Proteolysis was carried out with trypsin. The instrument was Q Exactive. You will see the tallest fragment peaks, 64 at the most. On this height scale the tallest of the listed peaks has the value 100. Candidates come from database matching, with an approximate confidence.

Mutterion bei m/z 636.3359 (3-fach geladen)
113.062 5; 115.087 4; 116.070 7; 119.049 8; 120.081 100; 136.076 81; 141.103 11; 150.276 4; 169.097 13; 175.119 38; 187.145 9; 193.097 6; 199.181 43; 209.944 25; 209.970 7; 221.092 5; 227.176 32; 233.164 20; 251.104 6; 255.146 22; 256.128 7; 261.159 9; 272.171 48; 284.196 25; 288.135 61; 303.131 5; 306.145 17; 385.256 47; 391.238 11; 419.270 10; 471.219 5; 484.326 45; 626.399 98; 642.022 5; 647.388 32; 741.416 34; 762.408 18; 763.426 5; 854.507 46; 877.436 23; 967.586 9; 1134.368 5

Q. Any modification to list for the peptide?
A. None to report.

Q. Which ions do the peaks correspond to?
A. 175.119 (y1 +R) | 272.171 (y2 +P) | 385.256 (y3 +L) | 484.326 (y4 +V) | 647.388 (y5 +Y) | 762.408 (y6 +D) | 877.436 (y7 +D) | 227.176 (b2 +LL) | 284.196 (b3 +G) | 255.146 (y2-NH3) | 199.181 (a2) | 141.103 (int(PA-CO)) | 169.097 (int(PA)) | 193.097 (int(GY-CO)) | 221.092 (int(GY)) | 256.128 (int(PAS)) | 303.131 (int(STN)) | 471.219 (int(PASTN)) | 136.076 (imm(Y))

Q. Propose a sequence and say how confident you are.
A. LLGYPASTNLDDYVLPR (0.99)

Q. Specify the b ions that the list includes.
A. b2 and b3.

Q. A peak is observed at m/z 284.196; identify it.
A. The signal at m/z 284.196 corresponds to b3, namely the first 3 residues (LLG), charge 1+.

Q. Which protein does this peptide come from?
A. DNA integrity scanning protein DisA (disA, P37573), residues 276 to 292.